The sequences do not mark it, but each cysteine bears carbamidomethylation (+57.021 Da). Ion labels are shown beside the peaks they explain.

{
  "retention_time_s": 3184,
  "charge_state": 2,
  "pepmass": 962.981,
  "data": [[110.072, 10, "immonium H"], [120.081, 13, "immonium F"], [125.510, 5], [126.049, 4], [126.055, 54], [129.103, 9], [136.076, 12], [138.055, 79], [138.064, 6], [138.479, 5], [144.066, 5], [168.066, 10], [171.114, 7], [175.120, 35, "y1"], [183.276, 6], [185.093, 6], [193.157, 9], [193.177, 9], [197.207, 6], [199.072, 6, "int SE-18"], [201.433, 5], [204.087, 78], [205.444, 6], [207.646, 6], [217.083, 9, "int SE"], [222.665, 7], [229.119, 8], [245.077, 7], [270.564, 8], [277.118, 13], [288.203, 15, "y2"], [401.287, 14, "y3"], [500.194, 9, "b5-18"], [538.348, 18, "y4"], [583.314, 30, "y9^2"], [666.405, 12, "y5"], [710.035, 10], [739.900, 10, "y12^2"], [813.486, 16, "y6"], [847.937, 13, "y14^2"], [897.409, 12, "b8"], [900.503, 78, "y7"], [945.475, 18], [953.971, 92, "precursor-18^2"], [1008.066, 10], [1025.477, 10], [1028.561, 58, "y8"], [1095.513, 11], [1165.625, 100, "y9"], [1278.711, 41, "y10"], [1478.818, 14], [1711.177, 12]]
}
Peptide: ETSEAEIHQSFQHLLR - 99%
PTMs: none
Chemical formula: C83H129N25O28
Calculated monoisotopic mass: 1923.9439 Da
Bonds covered: 12 of 15
Taxon: Homo sapiens

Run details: Sample from Homo sapiens. Fragmented by HCD.